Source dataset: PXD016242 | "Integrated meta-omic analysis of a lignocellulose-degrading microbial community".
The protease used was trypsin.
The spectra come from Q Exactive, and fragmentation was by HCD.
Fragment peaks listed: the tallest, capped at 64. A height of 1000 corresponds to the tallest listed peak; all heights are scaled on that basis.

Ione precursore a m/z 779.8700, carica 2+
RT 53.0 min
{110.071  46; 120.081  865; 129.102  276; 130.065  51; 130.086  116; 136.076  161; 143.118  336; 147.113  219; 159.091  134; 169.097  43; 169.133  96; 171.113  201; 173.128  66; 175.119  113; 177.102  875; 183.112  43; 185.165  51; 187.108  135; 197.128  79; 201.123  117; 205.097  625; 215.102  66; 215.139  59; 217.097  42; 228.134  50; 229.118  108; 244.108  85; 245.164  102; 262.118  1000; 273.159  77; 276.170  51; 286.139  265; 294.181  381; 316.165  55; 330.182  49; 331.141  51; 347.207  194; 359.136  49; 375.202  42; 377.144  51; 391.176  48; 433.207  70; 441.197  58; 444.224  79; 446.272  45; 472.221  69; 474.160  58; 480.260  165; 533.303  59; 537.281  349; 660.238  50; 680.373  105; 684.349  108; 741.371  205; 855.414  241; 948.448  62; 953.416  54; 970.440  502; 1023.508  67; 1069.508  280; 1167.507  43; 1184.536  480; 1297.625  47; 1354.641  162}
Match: GFGLDVDNGFGWFK
Match confidence: almost certain
Other candidates: none
Modified residues: none
Elemental formula: C75H99N17O20
Precursor error: +0.1 ppm
Backbone bonds with an ion: 12 of 13
Observed mass: 1557.725 Da
Explained peaks: 262.118 [b3], 177.102 [a2], 120.081 [imm. F], 205.097 [b2], 970.440 [y8], 1184.536 [y10], 294.181 [y2], 537.281 [y4], 143.118 [internal GL-CO], 1069.508 [y9], 129.102 [y1-H2O], 286.139 [internal GLD], 855.414 [y7], 147.113 [y1], 741.371 [y6], 171.113 [internal GL], 347.207 [a4], 480.260 [y3], 1354.641 [y12], 187.108 [internal DV-CO], 159.091 [imm. W], 201.123 [internal LD-CO], 130.086 [y1-NH3], 229.118 [internal LD], 684.349 [y5], 244.108 [b3-H2O], 433.207 [internal FGLD], 472.221 [b5-H2O], 215.102 [internal DV], 953.416 [y8-NH3], 276.170 [y2-H2O], 391.176 [internal FGW], 1297.625 [y11], 1167.507 [y10-NH3], 375.202 [b4]